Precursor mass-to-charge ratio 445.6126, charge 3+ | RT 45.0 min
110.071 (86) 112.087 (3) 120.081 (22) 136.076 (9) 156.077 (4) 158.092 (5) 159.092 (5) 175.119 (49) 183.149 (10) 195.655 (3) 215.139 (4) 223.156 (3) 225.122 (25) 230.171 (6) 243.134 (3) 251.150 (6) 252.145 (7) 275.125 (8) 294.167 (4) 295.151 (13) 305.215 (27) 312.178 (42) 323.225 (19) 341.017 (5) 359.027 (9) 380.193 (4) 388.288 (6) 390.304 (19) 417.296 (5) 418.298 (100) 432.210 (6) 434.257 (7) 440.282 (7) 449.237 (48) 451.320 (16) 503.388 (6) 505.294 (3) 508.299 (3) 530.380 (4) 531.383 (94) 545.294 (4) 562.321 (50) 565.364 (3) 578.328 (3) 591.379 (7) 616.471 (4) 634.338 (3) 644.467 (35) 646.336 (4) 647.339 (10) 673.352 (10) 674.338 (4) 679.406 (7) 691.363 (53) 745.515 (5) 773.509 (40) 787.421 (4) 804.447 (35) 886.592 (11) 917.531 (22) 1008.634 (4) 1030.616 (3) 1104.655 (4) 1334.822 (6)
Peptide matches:
#1 [TMTpro]-LLLELHHR (confidence 0.99)
Monoisotopic mass: 1333.8155 Da; Precursor mass error: +0.4 ppm; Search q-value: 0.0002; Precursor neutral mass: 1333.816 Da
Peak assignments: 110.071 = imm(H), 112.087 = imm(R-NH3), 158.092 = y1-NH3, 175.119 = y1, 215.139 = LE-CO internal, 223.156 = LH-CO internal, 225.122 = y3++, 243.134 = LE internal, 251.150 = LH internal, 275.125 = HH internal, 294.167 = y2-H2O, 295.151 = y2-NH3, 305.215 = cleaved tag, 312.178 = y2, 380.193 = ELH internal, 390.304 = a1, 418.298 = b1, 432.210 = y3-NH3, 449.237 = y3, 503.388 = a2, 531.383 = b2, 545.294 = y4-NH3, 562.321 = y4, 616.471 = a3, 644.467 = b3, 673.352 = y5-H2O, 674.338 = y5-NH3, 691.363 = y5, 745.515 = a4, 773.509 = b4, 787.421 = y6-NH3, 804.447 = y6, 886.592 = b5, 917.531 = y7, 1334.822 = prec

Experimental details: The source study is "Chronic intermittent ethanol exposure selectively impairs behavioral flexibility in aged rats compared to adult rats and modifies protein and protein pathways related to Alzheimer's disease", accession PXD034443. Sampled organism(s): Rattus norvegicus. Sample details: material: hippocampus; time: young adult (8 weeks old at start); tmt mix: ethanol gavage and water gavage rats; fraction: 14. The peptides come from proteins digested with trypsin. Data acquired on Q Exactive HF.